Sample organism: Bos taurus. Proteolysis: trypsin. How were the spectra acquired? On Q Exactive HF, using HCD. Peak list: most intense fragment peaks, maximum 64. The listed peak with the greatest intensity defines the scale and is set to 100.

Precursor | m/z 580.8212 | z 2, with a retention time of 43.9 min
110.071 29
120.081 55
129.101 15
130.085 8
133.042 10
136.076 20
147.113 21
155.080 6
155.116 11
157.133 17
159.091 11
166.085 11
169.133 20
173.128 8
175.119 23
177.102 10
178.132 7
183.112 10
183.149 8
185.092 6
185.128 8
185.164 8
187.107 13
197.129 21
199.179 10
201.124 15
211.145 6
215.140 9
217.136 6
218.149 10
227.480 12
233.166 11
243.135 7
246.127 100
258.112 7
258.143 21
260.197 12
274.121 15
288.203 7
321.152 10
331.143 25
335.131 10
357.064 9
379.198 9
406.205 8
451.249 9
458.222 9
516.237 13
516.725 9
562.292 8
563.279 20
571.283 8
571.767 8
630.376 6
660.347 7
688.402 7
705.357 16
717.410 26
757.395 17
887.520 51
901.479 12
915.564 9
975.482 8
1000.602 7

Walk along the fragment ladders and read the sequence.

The precursor has m/z 580.8212 and charge 2+, which gives a neutral mass of 1159.628 Da.

Reading the y ions from the C-terminus, with water plus a proton (19.018) as the start:
y1 147.113: +128.095 = K
y2 260.197: +113.084 = L/I
y ion 630.376: +370.179 = a gap that this step does not resolve
y ion 717.410: +87.034 = S
y ion 887.520: +170.110 = a gap that could be A + V, or G + L/I
y ion 1000.602: +113.082 = L/I
From the last y ion up to MH+: 160.03 = C(+57.02)

b series from the N-terminal end, starting value H+ (1.007):
b2 274.121: +273.114 = a gap that could be C(+57.02) + L/I, or S + W
b3 331.143: +57.022 = G

From b 331.143, y 717.410 and the neutral mass: 113.09 = L/I

So far the sequence reads C[Carbamidomethyl]LGLS{370.179}LK, with masses in place of the unread parts. L = Leu or Ile.

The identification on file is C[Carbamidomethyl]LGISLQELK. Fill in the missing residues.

- LQE: calculated 370.185, observed 370.179
Calculated mass 1159.627 Da; observed 1159.628 Da.

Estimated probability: 0.99
Interpreted peaks: 147.113 = y1, 260.197 = y2, 630.376 = y5, 717.410 = y6, 887.520 = y8, 1000.602 = y9, 274.121 = b2, 331.143 = b3, 129.101 = y1-18, 130.085 = y1-17, 133.042 = a1, 246.127 = a2, 258.143 = int(GIS), 458.222 = int(SLQE)